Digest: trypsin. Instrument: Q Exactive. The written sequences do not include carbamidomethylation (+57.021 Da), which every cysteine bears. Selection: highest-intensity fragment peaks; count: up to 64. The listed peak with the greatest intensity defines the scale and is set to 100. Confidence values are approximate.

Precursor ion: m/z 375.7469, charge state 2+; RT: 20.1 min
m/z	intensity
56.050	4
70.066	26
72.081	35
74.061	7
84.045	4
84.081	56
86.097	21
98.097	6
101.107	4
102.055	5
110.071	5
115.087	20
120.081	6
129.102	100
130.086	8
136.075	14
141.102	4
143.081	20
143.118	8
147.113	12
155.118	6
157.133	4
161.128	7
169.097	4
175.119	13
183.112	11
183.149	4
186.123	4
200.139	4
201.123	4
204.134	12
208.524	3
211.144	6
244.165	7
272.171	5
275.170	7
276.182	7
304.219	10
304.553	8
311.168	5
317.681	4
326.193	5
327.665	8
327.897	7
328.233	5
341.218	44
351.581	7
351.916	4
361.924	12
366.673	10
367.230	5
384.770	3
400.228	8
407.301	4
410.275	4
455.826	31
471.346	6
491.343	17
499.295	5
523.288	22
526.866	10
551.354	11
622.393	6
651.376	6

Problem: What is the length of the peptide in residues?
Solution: A total of 7 residues.

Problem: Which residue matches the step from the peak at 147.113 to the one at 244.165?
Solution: For a gap of 97.052, the match is proline (P), with residue mass 97.053.

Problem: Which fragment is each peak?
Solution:
m/z 147.113: y1 +K
m/z 244.165: y2 +P
m/z 341.218: y3 +P
m/z 551.354: y5 +PL
m/z 276.182: y5(2+)
m/z 622.393: y6 +A
m/z 200.139: b2 +KA
m/z 410.275: b4 +PL
m/z 129.102: y1-18
m/z 130.086: y1-17
m/z 183.112: b2-17
m/z 101.107: a1
m/z 367.230: precursor-17(2+)
m/z 70.066: imm P
m/z 84.081: imm K-17
m/z 86.097: imm L/I

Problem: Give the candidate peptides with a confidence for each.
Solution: KAPLPPK (very strong)

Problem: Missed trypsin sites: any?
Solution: The peptide has 1, after K1.

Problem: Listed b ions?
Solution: b2 and b4.

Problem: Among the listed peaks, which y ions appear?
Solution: y1, y2, y3, y5 and y6.